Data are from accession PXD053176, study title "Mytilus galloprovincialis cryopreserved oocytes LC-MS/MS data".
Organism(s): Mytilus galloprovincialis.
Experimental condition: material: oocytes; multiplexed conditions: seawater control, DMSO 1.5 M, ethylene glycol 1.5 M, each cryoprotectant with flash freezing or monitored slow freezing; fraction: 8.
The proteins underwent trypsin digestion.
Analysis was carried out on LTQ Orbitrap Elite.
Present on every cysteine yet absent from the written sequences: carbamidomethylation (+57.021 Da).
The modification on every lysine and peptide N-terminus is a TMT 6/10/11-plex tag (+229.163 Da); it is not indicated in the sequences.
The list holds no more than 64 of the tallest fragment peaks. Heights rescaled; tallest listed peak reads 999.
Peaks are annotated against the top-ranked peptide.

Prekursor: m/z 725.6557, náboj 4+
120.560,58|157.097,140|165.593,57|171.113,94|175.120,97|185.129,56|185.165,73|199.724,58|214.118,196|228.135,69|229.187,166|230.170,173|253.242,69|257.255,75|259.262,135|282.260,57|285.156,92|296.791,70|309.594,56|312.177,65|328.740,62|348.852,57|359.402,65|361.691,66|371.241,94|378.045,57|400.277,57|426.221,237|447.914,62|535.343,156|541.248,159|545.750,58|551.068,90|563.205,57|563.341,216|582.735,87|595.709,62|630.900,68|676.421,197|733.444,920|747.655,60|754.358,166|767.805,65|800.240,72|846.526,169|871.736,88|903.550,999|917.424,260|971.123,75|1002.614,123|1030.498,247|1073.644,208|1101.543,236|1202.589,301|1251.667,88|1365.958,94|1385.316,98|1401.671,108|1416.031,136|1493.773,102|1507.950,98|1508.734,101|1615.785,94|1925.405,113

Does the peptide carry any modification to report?
No modification to report.

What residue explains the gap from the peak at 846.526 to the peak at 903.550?
The spacing comes out at 57.024. That corresponds to glycine (G), residue mass 57.021.

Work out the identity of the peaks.
175.120 y1 +R | 312.177 y2 +H | 426.221 y4 +GG | 541.248 y5 +D | 754.358 y7 +NV | 917.424 y8 +Y | 1030.498 y9 +L | 1101.543 y10 +A | 1202.589 y11 +T | 1401.671 y13 +AQ | 400.277 b2 +IG | 563.341 b3 +Y | 676.421 b4 +L | 733.444 b5 +G | 846.526 b6 +L | 903.550 b7 +G | 1002.614 b8 +V | 1073.644 b9 +A | 535.343 a3 | 157.097 int GV | 171.113 int LG | 185.129 int AL | 214.118 int NV | 228.135 int GLG | 285.156 int GGVA | 230.170 cleaved tag

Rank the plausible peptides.
IGYLGLGVALVGGVAQTALYNVDGGHR, confident

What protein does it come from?
Prohibitin (MGAL_10B041228, A0A8B6G5S6), residues 7 to 33.

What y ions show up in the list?
y1, y2, y4, y5, y7, y8, y9, y10, y11 and y13.

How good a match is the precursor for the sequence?
Theoretical m/z = 725.6552, thus error = +0.6 ppm.